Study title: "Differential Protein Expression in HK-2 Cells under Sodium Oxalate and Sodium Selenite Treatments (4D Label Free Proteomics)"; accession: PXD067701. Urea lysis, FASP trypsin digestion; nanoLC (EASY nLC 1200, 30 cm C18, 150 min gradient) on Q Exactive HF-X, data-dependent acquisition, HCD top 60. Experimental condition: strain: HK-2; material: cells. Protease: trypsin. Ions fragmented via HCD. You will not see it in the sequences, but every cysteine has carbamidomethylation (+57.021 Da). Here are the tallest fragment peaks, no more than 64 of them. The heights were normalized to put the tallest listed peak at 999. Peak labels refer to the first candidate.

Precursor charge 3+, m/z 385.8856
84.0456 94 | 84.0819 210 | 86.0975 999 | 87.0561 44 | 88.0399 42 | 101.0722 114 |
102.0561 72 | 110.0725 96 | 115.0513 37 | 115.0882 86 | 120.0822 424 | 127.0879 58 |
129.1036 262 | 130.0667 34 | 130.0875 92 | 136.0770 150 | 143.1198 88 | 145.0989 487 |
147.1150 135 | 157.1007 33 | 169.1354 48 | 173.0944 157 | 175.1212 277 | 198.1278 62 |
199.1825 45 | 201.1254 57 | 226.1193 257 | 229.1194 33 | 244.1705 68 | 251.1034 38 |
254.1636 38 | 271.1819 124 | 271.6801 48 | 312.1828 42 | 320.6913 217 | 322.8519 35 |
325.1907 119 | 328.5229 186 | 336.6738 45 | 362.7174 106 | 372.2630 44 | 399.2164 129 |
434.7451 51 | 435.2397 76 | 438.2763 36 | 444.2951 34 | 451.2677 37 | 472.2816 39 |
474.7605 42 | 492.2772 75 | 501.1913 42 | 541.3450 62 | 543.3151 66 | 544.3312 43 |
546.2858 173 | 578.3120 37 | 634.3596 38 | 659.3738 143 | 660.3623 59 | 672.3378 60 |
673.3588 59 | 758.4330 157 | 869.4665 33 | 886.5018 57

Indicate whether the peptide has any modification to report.
Modifications to report: none.

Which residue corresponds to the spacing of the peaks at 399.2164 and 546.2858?
The match is phenylalanine (F): gap 147.0694, residue mass 147.0684.

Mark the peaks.
84.0456,imm Q-NH3
86.0975,imm L/I
101.0722,imm Q
110.0725,imm H
120.0822,imm F
145.0989,a(2)+
173.0944,b(2)+
175.1212,y(1)+
312.1828,y(2)+
325.1907,int(PQV)
328.5229,y(8)+++
399.2164,y(3)+
434.7451,y(7)-H2O++
435.2397,y(7)-NH3++
438.2763,int(PQVL)
492.2772,y(8)++
546.2858,y(4)+
659.3738,y(5)+
758.4330,y(6)+
869.4665,y(7)-NH3+
886.5018,y(7)+

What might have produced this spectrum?
TAPQVLFSHR - very high, 99%